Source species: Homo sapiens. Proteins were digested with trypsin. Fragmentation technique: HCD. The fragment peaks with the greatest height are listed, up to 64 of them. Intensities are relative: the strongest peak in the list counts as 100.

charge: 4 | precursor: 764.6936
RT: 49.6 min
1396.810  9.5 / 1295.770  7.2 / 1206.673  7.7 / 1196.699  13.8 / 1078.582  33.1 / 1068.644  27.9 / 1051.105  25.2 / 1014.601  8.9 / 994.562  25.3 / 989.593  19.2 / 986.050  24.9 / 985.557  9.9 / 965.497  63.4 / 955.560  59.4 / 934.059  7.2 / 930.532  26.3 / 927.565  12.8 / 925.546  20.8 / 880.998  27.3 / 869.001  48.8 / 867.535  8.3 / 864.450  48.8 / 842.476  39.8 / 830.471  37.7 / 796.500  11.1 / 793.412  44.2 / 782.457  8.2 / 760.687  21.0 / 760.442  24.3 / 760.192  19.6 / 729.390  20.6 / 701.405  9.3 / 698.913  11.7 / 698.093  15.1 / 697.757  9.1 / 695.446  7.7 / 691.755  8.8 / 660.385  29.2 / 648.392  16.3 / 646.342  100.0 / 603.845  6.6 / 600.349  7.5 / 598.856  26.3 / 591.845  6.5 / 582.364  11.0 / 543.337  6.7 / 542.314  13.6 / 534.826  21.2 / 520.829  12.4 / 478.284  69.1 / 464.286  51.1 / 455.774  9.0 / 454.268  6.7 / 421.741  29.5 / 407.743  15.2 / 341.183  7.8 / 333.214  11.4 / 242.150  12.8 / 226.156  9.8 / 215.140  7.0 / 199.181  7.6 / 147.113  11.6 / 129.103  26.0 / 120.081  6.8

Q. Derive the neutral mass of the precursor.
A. It comes to 3054.745 Da, via (m/z − 1.00728) × 4.

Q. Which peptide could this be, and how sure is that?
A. SRKEVELIIQVTPKDIKLTAFPSESVK
Reliability: 0.99

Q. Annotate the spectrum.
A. 147.113 is y1 | 333.214 is y3 | 646.342 is y6 | 793.412 is y7 | 864.450 is y8 | 965.497 is y9 | 1078.582 is y10 | 1206.673 is y11 | 603.845 is y11++ | 660.385 is y12++ | 830.471 is y15++ | 880.998 is y16++ | 930.532 is y17++ | 994.562 is y18++ | 1051.105 is y19++ | 600.349 is b5 | 729.390 is b6 | 842.476 is b7 | 421.741 is b7++ | 955.560 is b8 | 478.284 is b8++ | 1068.644 is b9 | 534.826 is b9++ | 1196.699 is b10 | 598.856 is b10++ | 1295.770 is b11 | 648.392 is b11++ | 1396.810 is b12 | 698.913 is b12++ | 869.001 is b15++ | 925.546 is b16++ | 989.593 is b17++ | 697.757 is b18+++ | 129.103 is y1-H2O | 985.557 is y18-H2O++ | 986.050 is y18-NH3++ | 927.565 is a8 | 760.192 is parent-H2O++++ | 760.442 is parent-NH3++++ | 215.140 is LT internal | 226.156 is PK internal | 242.150 is IQ internal | 341.183 is PKD internal | 454.268 is PKDI internal | 582.364 is PKDIK internal | 695.446 is PKDIKL internal | 120.081 is imm. F | 698.093 is b18+++ 13C | 760.687 is parent-NH3++++ 13C

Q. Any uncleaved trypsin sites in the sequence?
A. missed=4; after R2, K3, K14 and K17.

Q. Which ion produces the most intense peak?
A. You are looking at y6 at m/z 646.342, which corresponds to the last 6 residues (PSESVK), charge 1+.

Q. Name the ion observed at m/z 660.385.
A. m/z 660.385 = y12++; the last 12 residues (IKLTAFPSESVK), charge 2+.

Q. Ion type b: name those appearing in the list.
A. b5, b6, b7, b8, b9, b10, b11, b12, b15, b16, b17 and b18.